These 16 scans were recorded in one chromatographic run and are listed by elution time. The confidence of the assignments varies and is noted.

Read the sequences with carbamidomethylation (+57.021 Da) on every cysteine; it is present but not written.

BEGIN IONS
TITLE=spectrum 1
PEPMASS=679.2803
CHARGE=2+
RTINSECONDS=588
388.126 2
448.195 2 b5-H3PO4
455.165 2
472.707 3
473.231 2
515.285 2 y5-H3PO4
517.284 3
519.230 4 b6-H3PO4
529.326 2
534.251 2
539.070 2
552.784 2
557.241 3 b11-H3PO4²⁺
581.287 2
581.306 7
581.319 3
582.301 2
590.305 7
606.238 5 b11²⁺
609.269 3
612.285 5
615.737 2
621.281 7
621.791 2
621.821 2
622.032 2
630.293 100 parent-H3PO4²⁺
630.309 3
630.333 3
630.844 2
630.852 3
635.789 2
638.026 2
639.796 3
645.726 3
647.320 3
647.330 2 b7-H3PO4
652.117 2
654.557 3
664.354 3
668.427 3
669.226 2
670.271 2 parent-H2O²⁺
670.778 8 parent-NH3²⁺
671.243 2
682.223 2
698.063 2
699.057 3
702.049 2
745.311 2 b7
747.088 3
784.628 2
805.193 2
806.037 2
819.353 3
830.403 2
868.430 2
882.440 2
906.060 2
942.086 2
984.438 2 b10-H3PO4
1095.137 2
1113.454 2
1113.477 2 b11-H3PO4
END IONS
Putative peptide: S[Phospho]GPHSAKGS[Phospho]LEK [fair] / SGPHS[Phospho]AKGS[Phospho]LEK [speculative]

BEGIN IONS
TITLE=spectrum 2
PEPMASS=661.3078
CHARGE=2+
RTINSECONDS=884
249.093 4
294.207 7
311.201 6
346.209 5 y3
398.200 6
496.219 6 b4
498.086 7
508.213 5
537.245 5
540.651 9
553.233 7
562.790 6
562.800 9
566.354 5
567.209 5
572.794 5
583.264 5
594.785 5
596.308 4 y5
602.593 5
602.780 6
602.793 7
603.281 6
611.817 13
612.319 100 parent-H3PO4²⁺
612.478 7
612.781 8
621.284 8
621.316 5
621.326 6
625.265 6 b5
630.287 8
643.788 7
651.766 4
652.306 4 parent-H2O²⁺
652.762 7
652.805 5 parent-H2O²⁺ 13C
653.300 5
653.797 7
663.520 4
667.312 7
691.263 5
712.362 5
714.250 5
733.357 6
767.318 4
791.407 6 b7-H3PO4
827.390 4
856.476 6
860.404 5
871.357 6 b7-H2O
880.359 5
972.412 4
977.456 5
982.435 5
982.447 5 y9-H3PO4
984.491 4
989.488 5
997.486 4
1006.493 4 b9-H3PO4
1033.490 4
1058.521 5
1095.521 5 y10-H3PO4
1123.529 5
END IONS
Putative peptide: KLS[Phospho]SETYSQAK [tentative] / KLSS[Phospho]ETYSQAK [tentative]

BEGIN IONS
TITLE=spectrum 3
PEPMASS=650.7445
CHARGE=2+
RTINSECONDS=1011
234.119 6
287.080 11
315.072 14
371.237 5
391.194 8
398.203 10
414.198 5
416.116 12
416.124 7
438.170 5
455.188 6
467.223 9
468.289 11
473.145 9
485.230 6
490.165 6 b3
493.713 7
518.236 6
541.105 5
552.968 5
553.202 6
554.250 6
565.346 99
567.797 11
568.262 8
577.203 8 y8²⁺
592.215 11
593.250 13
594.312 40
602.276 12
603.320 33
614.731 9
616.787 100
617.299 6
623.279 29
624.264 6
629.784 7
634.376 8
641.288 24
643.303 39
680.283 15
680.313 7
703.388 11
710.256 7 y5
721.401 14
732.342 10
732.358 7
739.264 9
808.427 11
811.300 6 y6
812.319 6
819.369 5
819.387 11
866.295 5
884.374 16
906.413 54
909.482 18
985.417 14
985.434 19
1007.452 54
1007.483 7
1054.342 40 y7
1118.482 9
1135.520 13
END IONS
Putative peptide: FVY[Phospho]TCNECK [good]
Theoretical neutral mass: 1299.4665 Da; Intensity explained: 7%

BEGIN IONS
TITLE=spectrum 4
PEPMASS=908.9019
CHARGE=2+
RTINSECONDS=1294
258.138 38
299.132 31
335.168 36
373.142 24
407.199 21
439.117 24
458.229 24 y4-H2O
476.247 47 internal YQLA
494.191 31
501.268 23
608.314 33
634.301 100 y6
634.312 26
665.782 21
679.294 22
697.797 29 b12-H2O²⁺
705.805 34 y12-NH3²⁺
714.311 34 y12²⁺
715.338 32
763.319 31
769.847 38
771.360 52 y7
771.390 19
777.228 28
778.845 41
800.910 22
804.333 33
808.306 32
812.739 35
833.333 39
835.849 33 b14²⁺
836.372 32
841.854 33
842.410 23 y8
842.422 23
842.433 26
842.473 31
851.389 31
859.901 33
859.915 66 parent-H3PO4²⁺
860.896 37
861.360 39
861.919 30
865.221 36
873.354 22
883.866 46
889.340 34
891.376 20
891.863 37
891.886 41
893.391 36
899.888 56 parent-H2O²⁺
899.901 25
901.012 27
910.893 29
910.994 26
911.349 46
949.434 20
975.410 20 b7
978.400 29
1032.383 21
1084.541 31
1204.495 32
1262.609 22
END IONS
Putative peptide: FNQT[Phospho]YQLAHGTAEEK [fair] / FNQTY[Phospho]QLAHGTAEEK [speculative]

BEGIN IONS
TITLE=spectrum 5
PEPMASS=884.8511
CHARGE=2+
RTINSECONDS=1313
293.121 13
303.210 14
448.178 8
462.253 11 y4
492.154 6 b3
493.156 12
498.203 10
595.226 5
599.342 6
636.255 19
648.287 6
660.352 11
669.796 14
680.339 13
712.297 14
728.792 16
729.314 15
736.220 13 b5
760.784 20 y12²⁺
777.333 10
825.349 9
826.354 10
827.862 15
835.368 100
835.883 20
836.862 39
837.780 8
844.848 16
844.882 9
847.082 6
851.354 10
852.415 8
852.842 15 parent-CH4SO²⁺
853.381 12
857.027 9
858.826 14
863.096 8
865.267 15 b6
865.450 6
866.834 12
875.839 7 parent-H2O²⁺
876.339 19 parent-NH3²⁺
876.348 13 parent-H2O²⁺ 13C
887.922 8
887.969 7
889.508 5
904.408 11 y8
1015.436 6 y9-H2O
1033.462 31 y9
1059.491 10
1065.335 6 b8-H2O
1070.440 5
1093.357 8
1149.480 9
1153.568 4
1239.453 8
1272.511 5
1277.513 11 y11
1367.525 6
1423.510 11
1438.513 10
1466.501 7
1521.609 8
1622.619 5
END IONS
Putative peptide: TFY[Phospho]EDEM[Oxidation]ASHLDSK [good]
Theoretical neutral mass: 1767.6699 Da; Intensity explained: 23%

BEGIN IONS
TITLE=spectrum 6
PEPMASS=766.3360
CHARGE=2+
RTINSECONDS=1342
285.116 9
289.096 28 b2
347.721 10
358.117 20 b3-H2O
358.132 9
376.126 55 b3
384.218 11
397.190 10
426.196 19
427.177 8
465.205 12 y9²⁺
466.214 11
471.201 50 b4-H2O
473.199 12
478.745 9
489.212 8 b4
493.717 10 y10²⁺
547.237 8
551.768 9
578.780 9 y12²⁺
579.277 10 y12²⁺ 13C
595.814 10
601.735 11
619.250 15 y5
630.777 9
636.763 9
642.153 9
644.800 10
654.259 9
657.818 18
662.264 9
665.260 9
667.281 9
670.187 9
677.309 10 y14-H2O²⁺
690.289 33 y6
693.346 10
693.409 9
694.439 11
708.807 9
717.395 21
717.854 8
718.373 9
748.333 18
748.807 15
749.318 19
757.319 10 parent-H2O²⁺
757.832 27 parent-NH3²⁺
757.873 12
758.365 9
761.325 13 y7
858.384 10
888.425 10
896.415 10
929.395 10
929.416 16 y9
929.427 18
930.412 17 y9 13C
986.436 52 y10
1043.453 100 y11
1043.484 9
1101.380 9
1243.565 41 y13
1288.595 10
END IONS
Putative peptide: CQSLGGPAAAY[Phospho]ATGK [firm]
Theoretical neutral mass: 1530.6538 Da; Intensity explained: 53%

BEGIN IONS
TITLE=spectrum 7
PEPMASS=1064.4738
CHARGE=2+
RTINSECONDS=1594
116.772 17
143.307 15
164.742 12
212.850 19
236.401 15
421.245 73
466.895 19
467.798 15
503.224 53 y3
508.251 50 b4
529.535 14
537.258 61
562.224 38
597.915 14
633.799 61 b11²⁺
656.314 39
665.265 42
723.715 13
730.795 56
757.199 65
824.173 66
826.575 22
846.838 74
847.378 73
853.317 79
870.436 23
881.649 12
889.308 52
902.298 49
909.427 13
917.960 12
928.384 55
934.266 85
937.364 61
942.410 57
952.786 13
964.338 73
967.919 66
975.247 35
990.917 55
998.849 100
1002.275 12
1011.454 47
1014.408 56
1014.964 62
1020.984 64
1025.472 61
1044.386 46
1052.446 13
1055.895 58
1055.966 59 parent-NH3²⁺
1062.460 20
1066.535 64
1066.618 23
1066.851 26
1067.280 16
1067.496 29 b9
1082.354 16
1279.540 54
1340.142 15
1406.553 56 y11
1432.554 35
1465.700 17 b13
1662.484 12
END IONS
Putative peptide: LHEQLTESEQAAQCY[Phospho]IK [good]
Theoretical neutral mass: 2126.9344 Da; Intensity explained: 12%

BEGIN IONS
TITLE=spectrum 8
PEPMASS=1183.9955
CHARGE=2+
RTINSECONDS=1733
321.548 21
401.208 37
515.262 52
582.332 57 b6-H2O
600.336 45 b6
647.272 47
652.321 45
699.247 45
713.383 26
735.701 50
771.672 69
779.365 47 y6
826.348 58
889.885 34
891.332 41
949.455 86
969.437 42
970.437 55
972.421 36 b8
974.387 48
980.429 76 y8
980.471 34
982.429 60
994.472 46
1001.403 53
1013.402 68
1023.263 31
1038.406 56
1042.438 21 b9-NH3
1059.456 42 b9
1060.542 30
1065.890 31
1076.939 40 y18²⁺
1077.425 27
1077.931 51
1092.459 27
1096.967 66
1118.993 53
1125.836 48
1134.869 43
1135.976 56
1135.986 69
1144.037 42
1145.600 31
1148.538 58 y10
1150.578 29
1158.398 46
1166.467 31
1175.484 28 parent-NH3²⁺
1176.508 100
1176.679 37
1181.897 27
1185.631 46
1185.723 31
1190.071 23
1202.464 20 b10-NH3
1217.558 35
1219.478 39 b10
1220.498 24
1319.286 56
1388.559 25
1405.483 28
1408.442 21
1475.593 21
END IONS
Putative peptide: TIQGSIEY[Phospho]SCPASNECEITK [good]
Theoretical neutral mass: 2365.9807 Da; Intensity explained: 18%

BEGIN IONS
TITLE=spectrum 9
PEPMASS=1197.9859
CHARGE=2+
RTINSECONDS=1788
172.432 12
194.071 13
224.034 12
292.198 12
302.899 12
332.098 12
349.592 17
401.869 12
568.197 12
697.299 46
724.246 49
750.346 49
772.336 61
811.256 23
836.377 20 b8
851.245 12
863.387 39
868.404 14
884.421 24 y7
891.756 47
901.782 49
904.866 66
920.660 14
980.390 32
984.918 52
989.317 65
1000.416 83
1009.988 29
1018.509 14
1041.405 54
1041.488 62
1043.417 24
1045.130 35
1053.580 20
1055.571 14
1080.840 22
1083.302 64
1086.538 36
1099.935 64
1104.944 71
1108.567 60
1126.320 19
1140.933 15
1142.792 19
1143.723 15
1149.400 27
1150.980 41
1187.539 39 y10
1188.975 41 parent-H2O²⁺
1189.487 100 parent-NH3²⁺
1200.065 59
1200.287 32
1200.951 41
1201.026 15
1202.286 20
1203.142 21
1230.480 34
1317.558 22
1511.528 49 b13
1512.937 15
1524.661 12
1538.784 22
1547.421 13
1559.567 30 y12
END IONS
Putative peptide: TPQASTYSY[Phospho]ETSDLCYTAEK [tentative] / TPQASTY[Phospho]SYETSDLCYTAEK [speculative]

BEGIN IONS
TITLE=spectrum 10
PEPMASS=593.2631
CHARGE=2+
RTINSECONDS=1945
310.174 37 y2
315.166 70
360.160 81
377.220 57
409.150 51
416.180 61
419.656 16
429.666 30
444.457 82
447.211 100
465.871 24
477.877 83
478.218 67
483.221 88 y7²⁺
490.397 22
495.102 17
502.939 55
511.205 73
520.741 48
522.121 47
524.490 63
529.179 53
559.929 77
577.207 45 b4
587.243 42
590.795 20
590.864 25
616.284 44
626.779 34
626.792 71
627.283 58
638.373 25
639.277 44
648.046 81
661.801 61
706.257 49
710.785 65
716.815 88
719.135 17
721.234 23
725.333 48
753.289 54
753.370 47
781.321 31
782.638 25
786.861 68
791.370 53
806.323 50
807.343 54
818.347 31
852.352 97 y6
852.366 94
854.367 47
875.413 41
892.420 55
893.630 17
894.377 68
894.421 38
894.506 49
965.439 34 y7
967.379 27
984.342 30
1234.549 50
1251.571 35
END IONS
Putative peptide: GYIY[Phospho]VEAYK [good]
Theoretical neutral mass: 1184.5155 Da; Intensity explained: 9%

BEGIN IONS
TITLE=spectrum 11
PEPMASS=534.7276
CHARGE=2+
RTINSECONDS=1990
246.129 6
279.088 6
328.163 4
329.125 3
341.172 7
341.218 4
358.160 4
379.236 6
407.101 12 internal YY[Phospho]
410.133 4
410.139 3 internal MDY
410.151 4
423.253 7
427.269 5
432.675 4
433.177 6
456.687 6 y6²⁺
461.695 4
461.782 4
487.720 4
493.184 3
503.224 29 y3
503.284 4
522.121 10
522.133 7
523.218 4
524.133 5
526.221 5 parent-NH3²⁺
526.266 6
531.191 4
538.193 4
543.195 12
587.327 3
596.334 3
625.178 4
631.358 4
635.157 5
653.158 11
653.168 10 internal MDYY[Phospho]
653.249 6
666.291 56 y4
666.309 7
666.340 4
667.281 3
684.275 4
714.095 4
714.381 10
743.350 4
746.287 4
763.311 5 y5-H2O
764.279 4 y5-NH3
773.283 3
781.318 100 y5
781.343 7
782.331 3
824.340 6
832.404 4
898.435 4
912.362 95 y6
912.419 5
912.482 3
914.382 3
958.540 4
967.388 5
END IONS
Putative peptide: GVMDYY[Phospho]LK [good] / GVMDY[Phospho]YLK [speculative]
Theoretical neutral mass: 1067.4399 Da; Intensity explained: 55%

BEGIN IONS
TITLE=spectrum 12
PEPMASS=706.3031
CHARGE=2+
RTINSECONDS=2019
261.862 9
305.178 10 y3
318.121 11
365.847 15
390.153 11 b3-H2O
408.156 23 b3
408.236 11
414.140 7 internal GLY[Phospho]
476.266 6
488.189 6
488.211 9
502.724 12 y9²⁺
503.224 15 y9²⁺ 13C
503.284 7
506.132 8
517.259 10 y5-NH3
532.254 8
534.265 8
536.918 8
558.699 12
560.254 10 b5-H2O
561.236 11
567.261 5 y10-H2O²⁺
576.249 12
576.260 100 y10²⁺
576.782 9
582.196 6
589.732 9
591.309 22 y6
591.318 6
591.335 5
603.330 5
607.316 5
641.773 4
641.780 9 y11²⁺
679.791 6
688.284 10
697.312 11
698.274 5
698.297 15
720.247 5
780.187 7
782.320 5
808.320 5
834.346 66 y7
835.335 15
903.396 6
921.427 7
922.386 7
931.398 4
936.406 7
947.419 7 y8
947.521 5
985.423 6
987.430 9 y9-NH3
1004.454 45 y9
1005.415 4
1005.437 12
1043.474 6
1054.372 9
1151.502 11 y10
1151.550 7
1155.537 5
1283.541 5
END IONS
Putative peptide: EMFGLY[Phospho]GQTTGK [firm]
Theoretical neutral mass: 1410.5891 Da; Intensity explained: 50%

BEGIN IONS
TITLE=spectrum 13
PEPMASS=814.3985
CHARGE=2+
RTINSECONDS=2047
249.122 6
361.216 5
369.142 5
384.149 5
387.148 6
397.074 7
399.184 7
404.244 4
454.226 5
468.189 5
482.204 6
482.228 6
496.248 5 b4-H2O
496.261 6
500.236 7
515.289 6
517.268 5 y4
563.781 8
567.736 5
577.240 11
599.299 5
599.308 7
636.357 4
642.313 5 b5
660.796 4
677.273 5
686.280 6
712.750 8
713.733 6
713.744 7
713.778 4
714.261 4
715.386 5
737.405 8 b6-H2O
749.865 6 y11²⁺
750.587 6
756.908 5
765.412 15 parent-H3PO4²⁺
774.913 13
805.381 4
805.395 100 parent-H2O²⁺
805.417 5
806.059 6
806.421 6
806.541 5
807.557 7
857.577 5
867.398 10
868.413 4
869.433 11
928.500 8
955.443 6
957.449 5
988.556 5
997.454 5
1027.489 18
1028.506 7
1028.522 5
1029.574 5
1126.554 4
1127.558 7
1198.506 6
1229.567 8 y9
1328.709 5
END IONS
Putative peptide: ERLDQIY[Phospho]LVNER [good]
Theoretical neutral mass: 1626.7767 Da; Intensity explained: 30%

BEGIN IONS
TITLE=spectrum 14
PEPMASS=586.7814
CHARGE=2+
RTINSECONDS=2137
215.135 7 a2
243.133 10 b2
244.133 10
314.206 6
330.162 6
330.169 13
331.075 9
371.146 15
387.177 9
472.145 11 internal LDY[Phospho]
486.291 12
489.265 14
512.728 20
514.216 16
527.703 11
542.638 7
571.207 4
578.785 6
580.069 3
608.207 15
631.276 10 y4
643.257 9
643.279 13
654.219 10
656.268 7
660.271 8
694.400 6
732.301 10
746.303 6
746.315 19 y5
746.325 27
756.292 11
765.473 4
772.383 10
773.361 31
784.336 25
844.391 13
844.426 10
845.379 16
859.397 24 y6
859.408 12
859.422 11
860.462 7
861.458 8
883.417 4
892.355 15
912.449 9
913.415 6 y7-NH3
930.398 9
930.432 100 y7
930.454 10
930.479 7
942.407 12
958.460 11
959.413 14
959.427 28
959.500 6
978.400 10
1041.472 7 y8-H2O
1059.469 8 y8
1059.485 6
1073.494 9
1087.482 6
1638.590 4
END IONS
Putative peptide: LEALDY[Phospho]LQK [firm]
Theoretical neutral mass: 1171.5526 Da; Intensity explained: 26%

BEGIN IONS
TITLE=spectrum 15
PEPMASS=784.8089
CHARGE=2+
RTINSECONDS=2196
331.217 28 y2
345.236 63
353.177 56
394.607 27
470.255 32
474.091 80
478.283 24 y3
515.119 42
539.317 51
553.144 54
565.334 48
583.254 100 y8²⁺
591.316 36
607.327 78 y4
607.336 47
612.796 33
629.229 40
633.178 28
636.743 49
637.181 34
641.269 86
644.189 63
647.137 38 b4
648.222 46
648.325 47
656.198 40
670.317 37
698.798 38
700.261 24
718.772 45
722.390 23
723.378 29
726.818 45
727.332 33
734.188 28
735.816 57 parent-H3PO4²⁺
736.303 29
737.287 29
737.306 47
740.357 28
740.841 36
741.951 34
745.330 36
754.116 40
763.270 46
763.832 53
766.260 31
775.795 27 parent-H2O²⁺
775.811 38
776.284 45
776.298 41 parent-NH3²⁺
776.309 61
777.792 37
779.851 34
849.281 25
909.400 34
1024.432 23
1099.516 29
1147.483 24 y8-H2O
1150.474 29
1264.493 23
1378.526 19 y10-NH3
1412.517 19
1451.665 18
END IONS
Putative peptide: [Acetyl]-MDDY[Phospho]SLDEFRR [firm]
Theoretical neutral mass: 1567.6014 Da; Intensity explained: 17%

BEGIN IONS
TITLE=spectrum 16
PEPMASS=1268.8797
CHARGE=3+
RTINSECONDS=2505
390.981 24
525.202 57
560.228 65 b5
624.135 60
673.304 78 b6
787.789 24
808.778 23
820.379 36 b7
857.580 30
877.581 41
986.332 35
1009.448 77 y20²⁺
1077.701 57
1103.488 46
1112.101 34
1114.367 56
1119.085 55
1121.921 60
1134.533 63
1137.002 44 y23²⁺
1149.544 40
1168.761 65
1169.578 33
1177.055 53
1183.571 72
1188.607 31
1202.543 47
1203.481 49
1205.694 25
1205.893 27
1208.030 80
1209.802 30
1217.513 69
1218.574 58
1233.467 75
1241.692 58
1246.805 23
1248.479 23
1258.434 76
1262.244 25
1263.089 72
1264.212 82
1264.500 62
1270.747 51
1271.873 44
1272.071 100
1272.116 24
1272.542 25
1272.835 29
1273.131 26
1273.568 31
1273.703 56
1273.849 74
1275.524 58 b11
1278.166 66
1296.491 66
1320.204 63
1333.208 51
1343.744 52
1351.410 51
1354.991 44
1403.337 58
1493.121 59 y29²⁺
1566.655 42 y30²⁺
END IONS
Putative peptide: DTLDDLFPNEDEQSPAPSPGGGDVSGQHGGY[Phospho]EIPAR [tentative]

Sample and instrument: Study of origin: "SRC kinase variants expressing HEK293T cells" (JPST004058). Sample origin: Homo sapiens. Experimental condition: strain: HEK293T; material: cell lysate; extract: TiO2 phosphopeptide enrichment. Peptides were produced with trypsin as the protease.